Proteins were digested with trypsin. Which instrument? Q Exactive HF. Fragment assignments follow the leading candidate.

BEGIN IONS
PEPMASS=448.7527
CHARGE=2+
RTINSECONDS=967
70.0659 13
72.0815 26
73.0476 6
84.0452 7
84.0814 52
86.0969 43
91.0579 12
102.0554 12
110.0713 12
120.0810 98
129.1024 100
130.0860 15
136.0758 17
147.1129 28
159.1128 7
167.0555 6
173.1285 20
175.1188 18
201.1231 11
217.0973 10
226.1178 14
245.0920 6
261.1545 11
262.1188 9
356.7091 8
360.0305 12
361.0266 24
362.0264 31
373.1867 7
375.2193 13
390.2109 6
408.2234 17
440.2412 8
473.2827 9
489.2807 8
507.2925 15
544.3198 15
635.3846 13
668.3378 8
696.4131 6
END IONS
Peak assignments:
* 147.1129 = y(1) +K
* 261.1545 = y(2) +N
* 408.2234 = y(3) +F
* 507.2925 = y(4) +V
* 635.3846 = y(5) +K
* 375.2193 = y(6)²⁺ +N
* 262.1188 = b(2) +FN
* 390.2109 = b(3) +K
* 489.2807 = b(4) +V
* 129.1024 = y(1)-H2O
* 130.0860 = y(1)-NH3
* 245.0920 = b(2)-NH3
* 373.1867 = b(3)-NH3
* 440.2412 = parent-NH3²⁺
* 72.0815 = imm. V
* 84.0814 = imm. K-NH3
* 120.0810 = imm. F
Interpretation: FNKVFNK
Match probability: 99%
Modified residues: none
Monoisotopic mass: 895.4916 Da
Mass error: -0.8 ppm
Share of listed intensity explained: 58%
Neutral mass: 895.491 Da
Residues the ladder does not order: none